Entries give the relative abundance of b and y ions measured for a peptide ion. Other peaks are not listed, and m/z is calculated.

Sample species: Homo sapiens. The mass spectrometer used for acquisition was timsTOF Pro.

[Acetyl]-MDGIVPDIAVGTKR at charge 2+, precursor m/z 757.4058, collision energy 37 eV
289.085 184 b2
346.107 923 b3
459.191 650 b4
461.283 263 y4
558.259 279 b5
560.352 209 y5
631.389 384 y6
744.473 159 y7
859.500 111 y8
956.552 999 y9
1055.621 346 y10
1168.705 63 y11
1225.726 105 y12
1340.753 67 y13

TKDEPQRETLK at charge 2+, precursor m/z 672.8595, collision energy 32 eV
345.177 827 b3
361.245 258 y3
474.219 440 b4
490.287 849 y4
571.272 236 b5
855.432 247 b7
871.500 774 y7
984.474 730 b8
1000.542 473 y8
1085.522 784 b9
1115.569 999 y9
1198.606 279 b10

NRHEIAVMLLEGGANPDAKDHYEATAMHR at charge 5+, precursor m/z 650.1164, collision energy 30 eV
325.672 263 b5++
361.191 252 b6++
408.210 467 b3
410.725 999 b7++
476.245 467 b8++
514.255 55 y4
532.787 258 b9++
537.253 428 b4
589.329 324 b10++
650.337 302 b5
653.850 198 b11++
686.340 198 y6
710.872 198 b13++
721.374 324 b6
815.383 258 y7
820.442 472 b7
821.376 456 y14++
909.452 49 b17++
942.426 269 y17++
951.483 143 b8
970.937 252 y18++
978.446 307 y8
1035.458 55 y19++
1064.567 110 b9
1115.505 351 y9
1177.651 324 b10
1230.532 104 y10

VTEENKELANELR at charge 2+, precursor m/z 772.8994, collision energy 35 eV
330.166 474 b3
459.209 525 b4
531.289 589 y4
573.251 448 b5
602.326 999 y5
701.346 243 b6
715.410 474 y6
830.389 602 b7
844.452 615 y7
943.473 679 b8
972.547 423 y8
1086.590 115 y9
1257.596 307 b11
1344.675 525 y11
1445.723 640 y12

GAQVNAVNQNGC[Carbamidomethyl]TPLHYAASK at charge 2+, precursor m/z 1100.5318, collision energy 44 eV
376.219 229 y4
541.273 999 b6
640.341 377 b7
676.341 180 y6
754.384 98 b8
886.478 369 y8
987.526 156 y9
1314.586 197 b13
1318.621 74 y12
1411.638 74 b14
1524.722 188 b15
1560.722 385 y14

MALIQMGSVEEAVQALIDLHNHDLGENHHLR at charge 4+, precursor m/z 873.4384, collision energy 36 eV
316.169 740 b3
338.686 598 y5++
425.262 366 y3
429.253 999 b4
488.260 580 y8++
545.773 375 y9++
557.312 526 b5
562.321 285 y4
671.324 80 y11++
676.364 482 y5
688.352 544 b6
745.374 348 b7
796.395 339 y13++
805.406 339 y6
853.909 428 y14++
910.451 580 y15++
931.474 437 b9
966.993 392 y16++
975.512 178 y8
1002.512 250 y17++
1060.517 196 b10
1066.541 696 y18++
1090.539 80 y9
1116.075 357 y19++
1151.594 366 y20++
1189.559 401 b11
1216.115 500 y21++
1280.636 348 y22++
1341.641 259 y11
1359.665 312 b13
1402.197 482 y25++
1467.717 187 y26++

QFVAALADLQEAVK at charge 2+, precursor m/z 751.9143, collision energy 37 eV
375.203 565 b3
446.240 333 b4
446.261 507 y4
517.277 999 b5
574.320 594 y5
630.361 159 b6
687.404 304 y6
802.430 348 y7
873.468 622 y8
929.509 130 b9
986.552 680 y9
1057.568 739 b10
1057.589 666 y10
1128.626 970 y11
1227.694 680 y12